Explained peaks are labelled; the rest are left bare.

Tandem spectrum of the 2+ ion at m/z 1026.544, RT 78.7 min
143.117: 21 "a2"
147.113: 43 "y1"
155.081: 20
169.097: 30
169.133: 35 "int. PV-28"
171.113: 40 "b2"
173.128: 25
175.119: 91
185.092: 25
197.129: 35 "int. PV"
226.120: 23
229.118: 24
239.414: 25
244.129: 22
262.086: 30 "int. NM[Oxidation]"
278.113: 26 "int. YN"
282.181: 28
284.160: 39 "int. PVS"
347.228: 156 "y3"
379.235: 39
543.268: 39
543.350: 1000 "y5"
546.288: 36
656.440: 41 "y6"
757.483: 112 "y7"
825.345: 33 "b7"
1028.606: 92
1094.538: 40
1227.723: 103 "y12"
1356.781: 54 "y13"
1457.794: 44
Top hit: VAYNM[Oxidation]TESLGNVTIPVSLK
Chance of being right: 0.99
Formula: C90H150N22O30S | Monoisotopic mass: 2051.0609 Da | Share of listed intensity explained: 75% | Bond coverage: 8 of 18 | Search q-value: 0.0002 | Source protein: Heat shock protein 70 (PANT1444_LOCUS20574, A0A7S0NFU7) | Position in protein: 87-105 | Observed mass: 2051.073 Da | Order taken from the database: V1-A2, Y3-T6, S8-V12, P15-V16, S17-L18

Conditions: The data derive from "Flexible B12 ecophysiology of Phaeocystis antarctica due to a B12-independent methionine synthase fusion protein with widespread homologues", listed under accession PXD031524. The sample material stems from Phaeocystis antarctica. Peptides were produced with trypsin as the protease. The instrument was Q Exactive.